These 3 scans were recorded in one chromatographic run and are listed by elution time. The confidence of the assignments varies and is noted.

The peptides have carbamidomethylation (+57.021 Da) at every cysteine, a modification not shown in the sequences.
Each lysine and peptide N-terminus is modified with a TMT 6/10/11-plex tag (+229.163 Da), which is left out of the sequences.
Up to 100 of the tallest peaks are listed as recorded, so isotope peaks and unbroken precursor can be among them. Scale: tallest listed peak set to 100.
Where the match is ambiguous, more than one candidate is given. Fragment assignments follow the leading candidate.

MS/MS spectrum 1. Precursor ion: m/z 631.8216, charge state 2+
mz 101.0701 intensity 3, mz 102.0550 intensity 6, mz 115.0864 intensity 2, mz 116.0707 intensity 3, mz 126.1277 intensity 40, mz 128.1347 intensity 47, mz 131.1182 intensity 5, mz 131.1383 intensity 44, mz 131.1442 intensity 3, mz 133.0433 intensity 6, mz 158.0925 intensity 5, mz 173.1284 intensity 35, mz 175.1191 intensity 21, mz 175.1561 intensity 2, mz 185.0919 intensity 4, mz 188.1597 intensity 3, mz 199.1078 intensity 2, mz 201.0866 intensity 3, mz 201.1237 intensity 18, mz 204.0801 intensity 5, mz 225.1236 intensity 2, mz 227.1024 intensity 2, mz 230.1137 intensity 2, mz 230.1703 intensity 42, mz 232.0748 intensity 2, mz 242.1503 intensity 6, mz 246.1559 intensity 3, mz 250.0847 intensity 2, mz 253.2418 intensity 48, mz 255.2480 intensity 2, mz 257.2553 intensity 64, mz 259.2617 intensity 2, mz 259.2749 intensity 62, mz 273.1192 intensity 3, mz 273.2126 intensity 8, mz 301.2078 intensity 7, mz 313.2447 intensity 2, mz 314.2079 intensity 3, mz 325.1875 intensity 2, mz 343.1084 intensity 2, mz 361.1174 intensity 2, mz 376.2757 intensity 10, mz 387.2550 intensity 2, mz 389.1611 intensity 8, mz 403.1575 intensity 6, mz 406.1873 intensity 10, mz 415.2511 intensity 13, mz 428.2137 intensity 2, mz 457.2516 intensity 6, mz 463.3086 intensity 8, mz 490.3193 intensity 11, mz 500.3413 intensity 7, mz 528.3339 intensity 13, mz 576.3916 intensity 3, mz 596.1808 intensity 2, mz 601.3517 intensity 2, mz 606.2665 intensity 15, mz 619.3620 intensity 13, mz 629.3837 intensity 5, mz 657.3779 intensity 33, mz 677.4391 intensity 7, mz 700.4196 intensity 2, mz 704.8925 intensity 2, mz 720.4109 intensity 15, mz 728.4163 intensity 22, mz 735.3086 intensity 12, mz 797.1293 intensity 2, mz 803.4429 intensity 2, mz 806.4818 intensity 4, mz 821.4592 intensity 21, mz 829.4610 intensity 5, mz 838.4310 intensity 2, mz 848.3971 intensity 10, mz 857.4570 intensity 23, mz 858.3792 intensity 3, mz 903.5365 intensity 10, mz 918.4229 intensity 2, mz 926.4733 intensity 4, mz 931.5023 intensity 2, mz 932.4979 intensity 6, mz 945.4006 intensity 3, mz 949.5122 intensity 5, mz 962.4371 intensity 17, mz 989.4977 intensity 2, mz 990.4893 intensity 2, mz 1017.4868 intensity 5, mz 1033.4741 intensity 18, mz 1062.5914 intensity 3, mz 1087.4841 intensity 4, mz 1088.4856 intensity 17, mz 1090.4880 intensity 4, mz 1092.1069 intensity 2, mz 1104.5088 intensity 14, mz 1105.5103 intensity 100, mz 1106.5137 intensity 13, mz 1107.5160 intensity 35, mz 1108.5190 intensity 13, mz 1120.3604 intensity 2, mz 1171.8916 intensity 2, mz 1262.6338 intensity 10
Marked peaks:
175.1191 y1 +R
246.1559 y2 +A
406.1873 y3 +C
606.2665 y5 +AE
735.3086 y6 +E
848.3971 y7 +L
962.4371 y8 +N
301.2078 b1 +A
415.2511 b2 +N
528.3339 b3 +L
657.3779 b4 +E
728.4163 b5 +A
857.4570 b6 +E
1017.4868 b7 +C
158.0925 y1-NH3
389.1611 y3-NH3
273.2126 a1
387.2550 a2
500.3413 a3
629.3837 a4
700.4196 a5
829.4610 a6
989.4977 a7
1262.6338 precursor
343.1084 internal AEC-H2O
361.1174 internal AEC
428.2137 internal NLEA
102.0550 imm(E)
133.0433 imm(C(cam))
230.1703 tag ion
126.1277 tag reporter
128.1347 tag reporter
131.1383 tag reporter
131.1442 tag reporter
Sequence: ANLEAECAR
Conf.: 0.99
Cleavages seen: 8 of 8
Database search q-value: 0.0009
Order taken from the database: none

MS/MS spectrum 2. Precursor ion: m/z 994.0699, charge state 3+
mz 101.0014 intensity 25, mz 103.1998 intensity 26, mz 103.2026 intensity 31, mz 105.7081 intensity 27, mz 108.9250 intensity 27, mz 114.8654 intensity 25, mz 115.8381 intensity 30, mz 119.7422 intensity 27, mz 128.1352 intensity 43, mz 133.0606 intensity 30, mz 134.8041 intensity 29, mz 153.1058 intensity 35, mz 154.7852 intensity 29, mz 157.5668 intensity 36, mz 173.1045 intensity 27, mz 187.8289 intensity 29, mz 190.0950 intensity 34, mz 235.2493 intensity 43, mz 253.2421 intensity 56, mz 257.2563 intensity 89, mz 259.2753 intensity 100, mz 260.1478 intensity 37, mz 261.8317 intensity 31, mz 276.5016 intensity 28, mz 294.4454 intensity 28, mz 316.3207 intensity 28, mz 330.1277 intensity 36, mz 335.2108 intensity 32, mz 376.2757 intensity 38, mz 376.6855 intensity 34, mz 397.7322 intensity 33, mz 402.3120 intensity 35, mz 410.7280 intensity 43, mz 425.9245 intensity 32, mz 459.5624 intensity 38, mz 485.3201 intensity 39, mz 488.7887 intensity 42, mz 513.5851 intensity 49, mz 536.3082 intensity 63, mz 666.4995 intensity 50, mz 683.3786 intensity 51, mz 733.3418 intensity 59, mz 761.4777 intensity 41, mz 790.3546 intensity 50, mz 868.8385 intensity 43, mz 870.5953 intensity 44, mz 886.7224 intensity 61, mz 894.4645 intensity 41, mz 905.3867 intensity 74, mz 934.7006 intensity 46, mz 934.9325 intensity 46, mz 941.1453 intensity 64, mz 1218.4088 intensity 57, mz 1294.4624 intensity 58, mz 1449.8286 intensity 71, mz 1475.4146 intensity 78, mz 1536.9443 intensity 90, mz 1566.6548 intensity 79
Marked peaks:
376.2757 y1 +K
536.3082 y2 +C
683.3786 y3 +F
733.3418 b4
790.3546 b5 +G
905.3867 b6 +D
1294.4624 b9 +NDC
260.1478 y2-NH3++
128.1352 tag reporter
Sequence: DICDGDNDCADQSDEDENFCK
Conf.: 0.90
Cleavages seen: 7 of 20
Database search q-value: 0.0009
Taxon: Mytilus galloprovincialis
Order taken from the database: D1-D4, N7-C9, A10-N18

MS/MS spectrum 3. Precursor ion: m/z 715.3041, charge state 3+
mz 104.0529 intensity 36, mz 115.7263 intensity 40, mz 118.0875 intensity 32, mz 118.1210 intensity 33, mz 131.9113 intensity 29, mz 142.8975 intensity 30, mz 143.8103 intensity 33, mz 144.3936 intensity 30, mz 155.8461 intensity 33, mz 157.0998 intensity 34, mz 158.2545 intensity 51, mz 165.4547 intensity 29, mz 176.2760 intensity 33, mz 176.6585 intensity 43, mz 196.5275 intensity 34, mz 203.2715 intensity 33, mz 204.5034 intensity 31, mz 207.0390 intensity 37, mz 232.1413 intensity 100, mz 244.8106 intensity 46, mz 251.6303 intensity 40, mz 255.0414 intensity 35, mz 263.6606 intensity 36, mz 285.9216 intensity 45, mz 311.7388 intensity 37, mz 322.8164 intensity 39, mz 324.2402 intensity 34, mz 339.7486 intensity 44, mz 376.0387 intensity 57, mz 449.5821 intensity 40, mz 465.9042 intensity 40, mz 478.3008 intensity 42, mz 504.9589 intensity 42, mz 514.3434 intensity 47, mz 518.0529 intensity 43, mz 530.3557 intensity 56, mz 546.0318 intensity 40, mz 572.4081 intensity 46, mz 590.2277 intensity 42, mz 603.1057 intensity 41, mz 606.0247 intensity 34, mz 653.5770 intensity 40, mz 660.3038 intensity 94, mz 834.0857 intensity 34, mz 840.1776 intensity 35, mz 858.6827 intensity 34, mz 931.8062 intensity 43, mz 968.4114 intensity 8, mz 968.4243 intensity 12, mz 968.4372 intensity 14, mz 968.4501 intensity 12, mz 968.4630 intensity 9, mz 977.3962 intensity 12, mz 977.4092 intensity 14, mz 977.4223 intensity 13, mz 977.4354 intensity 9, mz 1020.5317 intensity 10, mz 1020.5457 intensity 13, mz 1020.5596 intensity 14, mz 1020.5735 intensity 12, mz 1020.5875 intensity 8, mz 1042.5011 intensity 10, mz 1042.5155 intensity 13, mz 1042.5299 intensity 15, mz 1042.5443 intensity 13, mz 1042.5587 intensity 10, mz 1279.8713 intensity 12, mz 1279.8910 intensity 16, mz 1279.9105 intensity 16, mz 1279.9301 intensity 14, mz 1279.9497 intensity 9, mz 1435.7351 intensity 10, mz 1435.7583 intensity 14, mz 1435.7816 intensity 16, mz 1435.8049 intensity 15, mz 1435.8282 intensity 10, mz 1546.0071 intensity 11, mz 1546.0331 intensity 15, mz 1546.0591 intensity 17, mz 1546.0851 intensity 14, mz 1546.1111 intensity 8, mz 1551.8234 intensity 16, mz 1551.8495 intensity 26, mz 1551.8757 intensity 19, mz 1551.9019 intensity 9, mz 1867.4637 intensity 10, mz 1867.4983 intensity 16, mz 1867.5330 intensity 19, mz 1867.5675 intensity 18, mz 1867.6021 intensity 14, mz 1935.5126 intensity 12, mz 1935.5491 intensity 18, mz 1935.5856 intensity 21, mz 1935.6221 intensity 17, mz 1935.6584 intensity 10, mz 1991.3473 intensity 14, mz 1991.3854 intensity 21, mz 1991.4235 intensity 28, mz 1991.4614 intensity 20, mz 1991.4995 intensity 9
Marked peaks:
232.1413 y2 +GR
660.3038 b4
977.4092 b7 +AMD
104.0529 imm(M)
Sequence: DAEDAMDAMDMQMLDGR
Conf.: 0.60
Close rivals: anything else 0.40

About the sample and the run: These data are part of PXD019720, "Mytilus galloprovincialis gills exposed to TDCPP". Organism: Mytilus galloprovincialis. The sample: run type: fraction series; material: gills; mixed conditions: control, solvent control (acetone) and TDCPP 10 µg/L at 7 and 28 days; extract: high pH reversed-phase peptide fraction; fraction: fraction 1. Protease for the digest: trypsin. MS/MS acquired on LTQ Orbitrap Elite.